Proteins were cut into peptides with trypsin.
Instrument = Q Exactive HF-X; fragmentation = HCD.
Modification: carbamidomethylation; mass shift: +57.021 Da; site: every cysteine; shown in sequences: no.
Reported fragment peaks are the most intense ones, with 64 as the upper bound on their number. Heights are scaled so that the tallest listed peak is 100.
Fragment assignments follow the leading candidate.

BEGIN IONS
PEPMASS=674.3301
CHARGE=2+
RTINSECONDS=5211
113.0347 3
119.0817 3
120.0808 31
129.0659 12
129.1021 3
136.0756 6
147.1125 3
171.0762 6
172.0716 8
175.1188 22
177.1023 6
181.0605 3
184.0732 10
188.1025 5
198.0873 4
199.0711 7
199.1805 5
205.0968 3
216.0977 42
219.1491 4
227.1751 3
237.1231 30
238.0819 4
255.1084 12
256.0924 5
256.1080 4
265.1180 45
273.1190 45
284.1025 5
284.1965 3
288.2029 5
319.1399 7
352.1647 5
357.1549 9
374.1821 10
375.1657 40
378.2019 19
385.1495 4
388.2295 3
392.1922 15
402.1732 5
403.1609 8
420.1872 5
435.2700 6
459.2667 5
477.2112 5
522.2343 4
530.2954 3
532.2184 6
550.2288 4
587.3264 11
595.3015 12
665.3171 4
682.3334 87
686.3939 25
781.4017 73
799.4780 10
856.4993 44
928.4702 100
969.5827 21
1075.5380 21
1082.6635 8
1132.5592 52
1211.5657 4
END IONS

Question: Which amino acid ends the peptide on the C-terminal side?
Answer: Arginine (R).

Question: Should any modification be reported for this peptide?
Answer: None to report.

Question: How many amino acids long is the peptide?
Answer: Residue count: 11.

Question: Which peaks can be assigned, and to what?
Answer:
175.12 y(1) +R
288.20 y(2) +I
435.27 y(3) +F
595.30 y(4) +C
682.33 y(5) +S
781.40 y(6) +V
928.47 y(7) +F
1075.54 y(8) +F
1132.56 y(9) +G
216.10 b(2) +TN
273.12 b(3) +G
420.19 b(4) +F
198.09 b(2)-H2O
199.07 b(2)-NH3
255.11 b(3)-H2O
256.09 b(3)-NH3
402.17 b(4)-H2O
403.16 b(4)-NH3
550.23 b(5)-NH3
188.10 a(2)
392.19 a(4)
665.32 precursor-H2O^2
172.07 int(NG)
177.10 int(GF-CO)
205.10 int(GF)
319.14 int(NGF)
352.16 int(GFF)
120.08 F immonium

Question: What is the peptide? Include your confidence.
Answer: TNGFFVSCFIR (very strong)
Apparently also in the isolation window: TYLLGIVQAAAAR (2+), giving b(2) 265.12, b(3) 378.20, y(4) 388.23, y(5) 459.27, y(6) 587.33, y(7) 686.39, y(8) 799.48, y(9) 856.50, y(10) 969.58, y(11) 1082.66